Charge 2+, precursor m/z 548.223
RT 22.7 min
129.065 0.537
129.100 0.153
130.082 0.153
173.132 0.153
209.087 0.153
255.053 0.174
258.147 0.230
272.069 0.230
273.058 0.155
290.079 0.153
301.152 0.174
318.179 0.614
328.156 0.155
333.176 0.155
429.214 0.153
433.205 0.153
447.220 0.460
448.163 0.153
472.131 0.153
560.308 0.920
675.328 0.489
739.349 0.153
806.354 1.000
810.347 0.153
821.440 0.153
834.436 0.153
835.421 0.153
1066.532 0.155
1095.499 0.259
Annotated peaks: [(318.179, "y3 +GNK"), (447.220, "y4 +E"), (560.308, "y5 +L"), (675.328, "y6 +D"), (290.079, "b2 +EC(+57.02)"), (301.152, "y3-NH3"), (429.214, "y4-H2O"), (272.069, "b2-H2O")]
Potential peptides:
#1 EC(+57.02)MDLEGNK: 99%
Chemical formula: C42H70N12O18S2 | Calculated mass: 1094.4372 Da | Matched intensity: 41% | Bonds covered: 5 of 8 | Protein: Beta-microseminoprotein (MSMB, Q3I204) | Position in protein: 17-25 | Protein's organism: Pongo pygmaeus | Precursor neutral mass: 1094.431 Da | Order taken from the database: E1-C2, G7-K9

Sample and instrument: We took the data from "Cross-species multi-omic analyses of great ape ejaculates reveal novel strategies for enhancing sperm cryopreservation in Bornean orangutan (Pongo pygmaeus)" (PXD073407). Species listed for the study: Pan troglodytes and Pongo pygmaeus. The sample: material: seminal plasma. The digesting enzyme was trypsin. The spectra were recorded on Orbitrap Fusion.